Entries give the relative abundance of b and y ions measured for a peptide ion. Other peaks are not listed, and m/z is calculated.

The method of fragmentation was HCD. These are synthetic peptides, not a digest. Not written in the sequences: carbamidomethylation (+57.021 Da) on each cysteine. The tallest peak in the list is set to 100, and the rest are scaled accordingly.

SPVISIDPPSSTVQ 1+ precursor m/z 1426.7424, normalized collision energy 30
185.092 (2) (b2)
284.160 (10) (b3)
397.245 (7) (b4)
484.277 (4) (b5)
618.309 (6) (y6)
712.388 (7) (b7)
715.362 (100) (y7)
830.389 (5) (y8)
1080.557 (1) (b11)

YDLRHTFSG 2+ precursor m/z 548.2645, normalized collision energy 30
163.071 (41) (y2)
279.098 (21) (b2)
310.140 (18) (y3)
343.174 (16) (b5++)
393.698 (100) (b6++)
409.219 (66) (y7++)
411.187 (4) (y4)
466.733 (15) (y8++)
467.233 (61) (b7++)
510.749 (45) (b8++)
685.342 (41) (b5)
704.347 (16) (y6)
786.389 (35) (b6)
817.432 (21) (y7)
932.458 (21) (y8)
933.458 (24) (b7)

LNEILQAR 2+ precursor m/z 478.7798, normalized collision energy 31
175.119 (11) (y1)
228.134 (35) (b2)
246.156 (11) (y2)
357.177 (28) (b3)
374.215 (23) (y3)
422.238 (1) (y7++)
470.261 (6) (b4)
487.299 (100) (y4)
583.345 (2) (b5)
600.383 (52) (y5)
729.425 (78) (y6)
843.468 (46) (y7)

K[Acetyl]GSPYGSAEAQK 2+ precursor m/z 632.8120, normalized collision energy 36
147.113 (12) (y1)
228.134 (84) (b2)
275.171 (10) (y2)
315.166 (100) (b3)
346.208 (24) (y3)
412.219 (1) (b4)
475.251 (16) (y4)
475.733 (21) (y9++)
519.249 (3) (y10++)
546.288 (13) (y5)
575.282 (1) (b5)
633.320 (12) (y6)
690.342 (62) (y7)
719.336 (1) (b7)
853.405 (36) (y8)
919.416 (1) (b9)
950.458 (76) (y9)
1037.490 (14) (y10)
1094.511 (18) (y11)

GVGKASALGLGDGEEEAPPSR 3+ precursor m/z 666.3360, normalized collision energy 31
157.097 (2) (b2)
175.119 (4) (y1)
228.632 (28) (y4++)
262.151 (2) (y2)
264.150 (1) (y5++)
359.204 (15) (y3)
413.251 (4) (b5)
427.758 (1) (b10++)
456.257 (100) (y4)
500.283 (3) (b6)
513.783 (1) (b12++)
527.294 (37) (y5)
542.293 (2) (b13++)
571.320 (7) (b7)
606.815 (2) (b14++)
656.336 (26) (y6)
684.404 (13) (b8)
741.425 (28) (b9)
771.376 (1) (b17++)
785.379 (32) (y7)
854.509 (12) (b10)
911.531 (4) (b11)
914.421 (7) (y8)
971.443 (13) (y9)
1026.558 (5) (b12)
1083.579 (3) (b13)
1086.470 (6) (y10)
1143.491 (15) (y11)
1212.622 (4) (b14)
1313.597 (1) (y13)

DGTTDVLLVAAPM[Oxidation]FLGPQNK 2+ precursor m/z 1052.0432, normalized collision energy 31
147.113 (1) (y1)
261.156 (10) (y2)
274.103 (9) (b3)
375.151 (8) (b4)
389.214 (3) (y3)
486.267 (55) (y4)
490.178 (44) (b5)
543.289 (98) (y5)
589.246 (59) (b6)
656.373 (26) (y6)
702.330 (74) (b7)
803.441 (23) (y7)
815.415 (50) (b8)
914.483 (16) (b9)
915.495 (4) (y17++)
950.476 (3) (y8)
985.520 (9) (b10)
1047.529 (100) (y9)
1056.557 (2) (b11)
1118.566 (53) (y10)
1189.603 (77) (y11)
1288.672 (44) (y12)
1401.756 (29) (y13)
1514.840 (17) (y14)
1613.908 (3) (y15)

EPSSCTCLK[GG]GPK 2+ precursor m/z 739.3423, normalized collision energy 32
147.113 (5) (y1)
227.103 (6) (b2)
244.166 (22) (y2)
301.187 (94) (y3)
539.263 (18) (y8++)
543.325 (45) (y4)
582.779 (12) (y9++)
656.409 (22) (y5)
674.821 (27) (y11++)
816.440 (58) (y6)
917.487 (100) (y7)
1077.518 (45) (y8)
1164.550 (34) (y9)
1251.582 (44) (y10)